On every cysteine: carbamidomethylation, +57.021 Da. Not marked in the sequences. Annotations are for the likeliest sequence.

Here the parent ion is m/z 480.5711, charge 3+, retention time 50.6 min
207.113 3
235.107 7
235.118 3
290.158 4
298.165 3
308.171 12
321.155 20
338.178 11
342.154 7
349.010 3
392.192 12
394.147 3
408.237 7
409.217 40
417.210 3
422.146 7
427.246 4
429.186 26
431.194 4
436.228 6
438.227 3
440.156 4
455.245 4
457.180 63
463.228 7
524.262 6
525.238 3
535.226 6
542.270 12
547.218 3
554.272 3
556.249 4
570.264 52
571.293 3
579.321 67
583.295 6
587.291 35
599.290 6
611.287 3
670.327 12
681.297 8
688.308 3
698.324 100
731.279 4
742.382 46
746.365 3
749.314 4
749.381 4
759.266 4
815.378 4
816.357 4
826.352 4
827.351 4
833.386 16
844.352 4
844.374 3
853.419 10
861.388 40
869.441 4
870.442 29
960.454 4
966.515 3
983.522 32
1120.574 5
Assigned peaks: y2 (338.18) | y3 (409.22) | y5 (579.32) | y6 (742.38) | y7 (870.44) | y8 (983.52) | y9 (1120.57) | b4 (457.18) | b5 (570.26) | b6 (698.32) | b7 (861.39) | b7(2+) (431.19) | b8 (960.45) | y2-17 (321.16) | y3-17 (392.19) | y4-17 (463.23) | y7-17 (853.42) | y8-17 (966.52) | b6-17 (681.30) | b7-17 (844.35) | a2 (235.11) | a4 (429.19) | a5 (542.27) | a6 (670.33) | a7 (833.39) | int(GHI) (308.17) | int(FGH) (342.15) | int(GHIQ) (436.23)
Sequence: DFGHIQYVAAYR
Confidence in the match: confident, 99%
PTMs: none
Chemical formula: C67H94N18O18
Theoretical neutral mass: 1438.6993 Da
Intensity explained: 79%
Cleavages seen: 8 of 11
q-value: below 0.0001
Protein: Lactadherin (MFGE8, Q95114)
Species: Bos taurus
Residues the ladder does not order: D1-G3, Y11-R12

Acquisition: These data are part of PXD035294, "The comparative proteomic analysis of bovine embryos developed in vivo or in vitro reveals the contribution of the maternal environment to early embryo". Biological source: Bos taurus. The study compares the proteome of bovine embryos developed in vivo (recovered from superovulated, inseminated donors) with embryos produced in vitro, to assess the maternal contribution to early development. Pools of 4 grade-1 embryos at five stages (4-6 cell, 8-12 cell, morula, compact morula, blastocyst) were analysed by label-free quantitative nanoLC-MS/MS, with 3-4 pools per origin and stage. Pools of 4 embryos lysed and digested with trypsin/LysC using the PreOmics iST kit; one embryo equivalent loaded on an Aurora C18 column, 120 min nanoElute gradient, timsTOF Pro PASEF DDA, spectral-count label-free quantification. Recorded for this sample: material: pool of 4 embryos; time: 4-6 cell stage. The proteins were cleaved with trypsin. Data acquired on timsTOF.